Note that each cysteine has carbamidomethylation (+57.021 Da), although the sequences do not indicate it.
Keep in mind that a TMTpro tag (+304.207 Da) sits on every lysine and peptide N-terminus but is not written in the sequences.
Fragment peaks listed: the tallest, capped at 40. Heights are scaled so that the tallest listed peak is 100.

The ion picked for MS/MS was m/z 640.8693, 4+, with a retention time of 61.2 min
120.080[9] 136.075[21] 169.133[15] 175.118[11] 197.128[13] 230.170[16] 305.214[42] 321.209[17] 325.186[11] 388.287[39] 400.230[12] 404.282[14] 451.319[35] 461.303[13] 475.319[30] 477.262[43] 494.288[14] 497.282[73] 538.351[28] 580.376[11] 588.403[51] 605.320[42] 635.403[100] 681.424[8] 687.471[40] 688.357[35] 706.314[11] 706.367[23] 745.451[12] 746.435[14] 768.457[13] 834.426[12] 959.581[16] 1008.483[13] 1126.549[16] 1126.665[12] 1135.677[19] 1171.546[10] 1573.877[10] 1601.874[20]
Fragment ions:
  451.319 y1 +K
  538.351 y2 +S
  635.403 y3 +P
  959.581 y6 +PVQ
  477.262 b2 +GD
  605.320 b3 +Q
  706.367 b4 +T
  834.426 b5 +Q
  1601.874 b9
  745.451 y4-H2O
  746.435 y4-NH3
  688.357 b4-H2O
  1573.877 a9
  169.133 internal PV-CO
  197.128 internal PV
  325.186 internal PVQ
  580.376 internal FK
  681.424 internal TFK
  768.457 internal STFK
  120.080 immonium F
  305.214 cleaved tag
Top hit: GDQTQSTFKPVQPSK 99%
Modified residues: only the fixed ones
Chemical formula: C95[13C]21H189N23[15N]6O34
Calculated monoisotopic mass: 2559.4478 Da
Explained intensity: 54%
Cleavages seen: 8 of 14
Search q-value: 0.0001
Protein's organism: Mus musculus
Precursor neutral mass: 2559.448 Da
Residues whose order the peaks leave open: G1-D2, S6-K9, P10-Q12

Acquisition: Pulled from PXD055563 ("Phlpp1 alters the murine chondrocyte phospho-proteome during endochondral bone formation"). organism=Mus musculus. Experimental condition: material: chondrocytes; extract: total protein (unenriched); fraction: 11. Protease used: trypsin. Acquisition instrument: Orbitrap Fusion Lumos.